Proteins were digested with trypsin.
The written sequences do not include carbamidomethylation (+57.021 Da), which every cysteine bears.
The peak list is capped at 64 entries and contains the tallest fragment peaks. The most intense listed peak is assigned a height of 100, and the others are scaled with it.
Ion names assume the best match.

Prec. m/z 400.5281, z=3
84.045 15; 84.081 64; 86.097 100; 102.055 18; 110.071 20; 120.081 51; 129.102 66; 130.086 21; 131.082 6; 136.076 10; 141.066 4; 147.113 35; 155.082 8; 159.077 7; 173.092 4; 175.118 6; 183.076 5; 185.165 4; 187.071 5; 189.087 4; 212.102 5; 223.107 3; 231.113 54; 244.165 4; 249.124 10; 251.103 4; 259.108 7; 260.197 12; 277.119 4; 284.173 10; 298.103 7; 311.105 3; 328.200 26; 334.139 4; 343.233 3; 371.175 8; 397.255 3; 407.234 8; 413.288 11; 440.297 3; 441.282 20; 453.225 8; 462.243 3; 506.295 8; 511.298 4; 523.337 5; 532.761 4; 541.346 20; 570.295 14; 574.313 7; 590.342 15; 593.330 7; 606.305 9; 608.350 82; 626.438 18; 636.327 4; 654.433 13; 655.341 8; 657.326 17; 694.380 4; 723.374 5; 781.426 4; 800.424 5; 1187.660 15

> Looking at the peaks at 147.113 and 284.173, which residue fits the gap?
For a gap of 137.060, the match is histidine (H), with residue mass 137.059.

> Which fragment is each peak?
| m/z | ion |
|---|---|
| 147.11 | y1 +K |
| 284.17 | y2 +H |
| 397.26 | y3 +L |
| 511.30 | y4 +N |
| 608.35 | y5 +P |
| 723.37 | y6 +D |
| 277.12 | b2 +EF |
| 129.10 | y1-H2O |
| 130.09 | y1-NH3 |
| 453.23 | y8-H2O^2 |
| 259.11 | b2-H2O |
| 102.06 | a1 |
| 249.12 | a2 |
| 159.08 | AD-CO internal |
| 187.07 | AD internal |
| 212.10 | PN internal |
| 462.24 | PNLH internal |
| 84.05 | immonium E-H2O |
| 84.08 | immonium K-NH3 |
| 86.10 | immonium L/I |
| 110.07 | immonium H |
| 120.08 | immonium F |

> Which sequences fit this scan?
EFEADPNLHK
Match confidence: 0.99
Also possible: none
Likely co-fragmented peptide: KAGAITSYM(+15.99)IK, 3+, precursor 400.22. Ions: y2 260.20, b4 328.20, y3 407.23, b5 441.28, y4 570.30, y5 657.33